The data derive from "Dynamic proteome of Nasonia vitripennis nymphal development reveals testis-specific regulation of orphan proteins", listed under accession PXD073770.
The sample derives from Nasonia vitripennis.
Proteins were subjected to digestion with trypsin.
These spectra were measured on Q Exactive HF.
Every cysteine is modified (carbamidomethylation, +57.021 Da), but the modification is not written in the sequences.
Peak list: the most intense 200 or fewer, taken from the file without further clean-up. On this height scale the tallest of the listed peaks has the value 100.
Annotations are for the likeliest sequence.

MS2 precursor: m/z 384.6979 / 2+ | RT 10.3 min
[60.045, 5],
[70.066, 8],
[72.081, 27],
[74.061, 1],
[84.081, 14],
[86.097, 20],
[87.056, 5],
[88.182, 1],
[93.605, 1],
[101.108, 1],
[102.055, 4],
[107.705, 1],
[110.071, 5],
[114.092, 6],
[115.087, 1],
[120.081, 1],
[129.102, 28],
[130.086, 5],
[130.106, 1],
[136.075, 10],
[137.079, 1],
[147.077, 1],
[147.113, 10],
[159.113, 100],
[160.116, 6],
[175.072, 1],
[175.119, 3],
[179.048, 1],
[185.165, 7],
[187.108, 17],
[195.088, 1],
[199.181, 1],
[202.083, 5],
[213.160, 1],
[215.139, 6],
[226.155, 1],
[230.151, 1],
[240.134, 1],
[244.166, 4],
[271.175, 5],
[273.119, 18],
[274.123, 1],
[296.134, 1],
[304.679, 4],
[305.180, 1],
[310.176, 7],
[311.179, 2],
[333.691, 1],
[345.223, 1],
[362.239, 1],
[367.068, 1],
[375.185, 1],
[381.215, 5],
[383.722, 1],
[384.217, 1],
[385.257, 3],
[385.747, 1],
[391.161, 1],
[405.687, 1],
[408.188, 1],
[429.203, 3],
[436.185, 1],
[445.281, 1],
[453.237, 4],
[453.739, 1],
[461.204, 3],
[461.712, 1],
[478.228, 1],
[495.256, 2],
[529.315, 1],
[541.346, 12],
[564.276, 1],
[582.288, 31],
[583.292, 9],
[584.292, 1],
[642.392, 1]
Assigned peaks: a1 = 60.05, imm V = 72.08, imm K-NH3 = 84.08, imm N = 87.06, imm K = 101.11, y1-H2O = 129.10, y1-NH3 = 130.09, y1-H2O iso1 = 130.11, imm Y = 136.08, imm Y iso1 = 137.08, y1 = 147.11, a2 = 159.11, a2 iso1 = 160.12, b2 = 187.11, internal SN = 202.08, internal SNA = 273.12, internal SNA iso1 = 274.12, y2 = 310.18, y2 iso1 = 311.18, y3 = 381.22, internal SNAY = 436.19, y4-NH3 = 478.23, y4 = 495.26, y5-H2O = 564.28, y5 = 582.29, y5 iso1 = 583.29, y5 iso2 = 584.29
What it could be: {"SVSNAYK": "99%"}
Modifications: none; Monoisotopic mass: 767.3814 Da; Backbone bonds with an ion: 5 of 6; Stretches of unproven order: S1-V2